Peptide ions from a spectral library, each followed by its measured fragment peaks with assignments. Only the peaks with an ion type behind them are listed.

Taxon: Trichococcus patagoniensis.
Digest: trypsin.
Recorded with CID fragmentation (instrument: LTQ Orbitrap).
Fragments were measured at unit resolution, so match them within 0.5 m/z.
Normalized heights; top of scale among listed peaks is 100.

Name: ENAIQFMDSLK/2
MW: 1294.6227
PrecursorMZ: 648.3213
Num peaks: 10
297.2 15 y5^2 or b3-H2O
409.9 54 b4-H2O
528.0 8 a5
538.1 17 b5-H2O
593.3 12 y5
703.0 8 b6
740.2 96 y6
868.2 100 y7
981.3 27 y8
1131.5 10 b10-H2O
How sure: almost certain

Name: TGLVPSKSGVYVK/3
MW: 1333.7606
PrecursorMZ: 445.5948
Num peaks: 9
158.9 4 b2
272.0 10 b3
370.9 14 b4
434.2 3 y8^2
482.9 100 y9^2
532.2 80 y10^2
588.8 72 y11^2
617.3 34 y12^2
635.3 10 y6-NH3
How sure: almost certain

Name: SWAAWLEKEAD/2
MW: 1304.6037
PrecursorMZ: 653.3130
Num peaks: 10
397.9 9 b4-H2O
416.1 11 b4
551.3 35 b9^2
586.5 100 b10^2
602.0 13 b5
644.3 10 p-H2O^2
889.9 11 y7
961.0 25 y8
1032.0 12 y9
1172.5 15 b10
How sure: almost certain

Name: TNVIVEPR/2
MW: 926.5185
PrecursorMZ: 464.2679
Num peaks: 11
215.9 38 b2
272.2 69 y2
383.0 16 y3-H2O
400.0 11 a4
401.2 21 y3
411.0 11 b4-NH3
454.8 52 p-H2O^2
500.2 49 y4
613.2 56 y5
656.3 100 b6
712.3 40 y6
How sure: almost certain

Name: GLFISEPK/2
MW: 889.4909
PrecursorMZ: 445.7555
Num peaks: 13
143.0 8 a2
170.9 18 b2
244.1 6 y2
318.0 14 b3
360.8 58 y6^2
373.2 23 y3
430.9 30 b4
436.7 15 p-H2O^2
460.2 38 y4
517.9 16 b5
573.1 40 y5
629.1 6 b6-H2O
720.2 100 y6
How sure: almost certain